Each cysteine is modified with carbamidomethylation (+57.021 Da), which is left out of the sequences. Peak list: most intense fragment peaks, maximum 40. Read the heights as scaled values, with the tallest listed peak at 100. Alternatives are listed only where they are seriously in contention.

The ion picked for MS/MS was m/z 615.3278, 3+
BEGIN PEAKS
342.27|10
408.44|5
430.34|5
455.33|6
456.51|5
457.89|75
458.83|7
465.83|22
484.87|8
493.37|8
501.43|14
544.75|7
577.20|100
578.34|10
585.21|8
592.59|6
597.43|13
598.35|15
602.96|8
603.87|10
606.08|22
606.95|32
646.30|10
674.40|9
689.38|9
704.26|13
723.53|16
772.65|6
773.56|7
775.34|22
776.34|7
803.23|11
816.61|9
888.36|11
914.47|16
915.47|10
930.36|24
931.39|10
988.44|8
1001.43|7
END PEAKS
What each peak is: 342.27 [y3-NH3+]; 430.34 [b8++]; 457.89 [y9++]; 465.83 [b9++]; 493.37 [y10++]; 544.75 [y16+++]; 577.20 [y17+++]; 606.95 [b12++]; 689.38 [y7+]; 723.53 [y14++]; 816.61 [y16++]; 914.47 [y9+]; 915.47 [y9+ isotope]; 930.36 [b9+]; 931.39 [b9+ isotope]
Likeliest peptide: DPSVSHHVAPQGVSSIVK (fairly high)
PTMs: none | Backbone bonds with an ion: 7 of 17 | Order not fixed by the main ion series: S3-V4, S5-V8, P10-Q11, V13-K18

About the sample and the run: The origin of the sample is Magallana gigas. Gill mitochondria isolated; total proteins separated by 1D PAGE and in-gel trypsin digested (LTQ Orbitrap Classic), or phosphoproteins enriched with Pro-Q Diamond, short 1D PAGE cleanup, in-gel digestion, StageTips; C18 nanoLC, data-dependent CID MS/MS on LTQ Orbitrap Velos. Recorded for this sample: material: gill mitochondria; extract: phosphoprotein-enriched mitochondrial proteins. The proteins had been digested by trypsin. MS2 resolution: low (0.5 m/z tolerance).